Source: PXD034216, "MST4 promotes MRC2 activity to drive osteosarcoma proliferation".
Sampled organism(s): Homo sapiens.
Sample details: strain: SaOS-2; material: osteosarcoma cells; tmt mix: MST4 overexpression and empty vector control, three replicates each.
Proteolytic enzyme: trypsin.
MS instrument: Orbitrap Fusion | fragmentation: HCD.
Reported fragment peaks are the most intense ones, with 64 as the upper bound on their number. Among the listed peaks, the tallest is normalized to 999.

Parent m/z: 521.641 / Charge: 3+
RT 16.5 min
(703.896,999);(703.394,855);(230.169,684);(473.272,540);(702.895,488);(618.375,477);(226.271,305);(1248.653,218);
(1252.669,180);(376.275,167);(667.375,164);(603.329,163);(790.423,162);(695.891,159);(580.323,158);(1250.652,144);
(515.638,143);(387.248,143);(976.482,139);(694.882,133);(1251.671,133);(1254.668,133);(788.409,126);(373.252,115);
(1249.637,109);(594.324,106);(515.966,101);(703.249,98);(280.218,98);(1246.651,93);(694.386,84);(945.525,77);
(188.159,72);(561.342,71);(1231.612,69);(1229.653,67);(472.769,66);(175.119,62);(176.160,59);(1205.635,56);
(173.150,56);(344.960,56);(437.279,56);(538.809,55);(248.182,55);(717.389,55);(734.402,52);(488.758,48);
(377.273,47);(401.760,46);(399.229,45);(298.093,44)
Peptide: [TMT6plex]-K[TMT6plex]GEGDGGQK[TMT6plex]
Match confidence: 0.90
PTMs: a TMT 6/10/11-plex tag on the N-terminus, a TMT 6/10/11-plex tag on K1 and a TMT 6/10/11-plex tag on K9 | Theoretical neutral mass: 1561.9033 Da | Explained intensity: 30% | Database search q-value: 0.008 | Taxon: Homo sapiens | Measured neutral mass: 1561.901 Da | Stretches of unproven order: G2-E3, G4-D5, G6-Q8
Peak identities: 230.169: intact tag, 376.275: y1, 387.248: b3(2+), 473.272: b5(2+), 515.638: p-H2O(3+), 515.966: p-NH3(3+), 594.324: b8(2+), 618.375: y4, 790.423: y6, 976.482: y8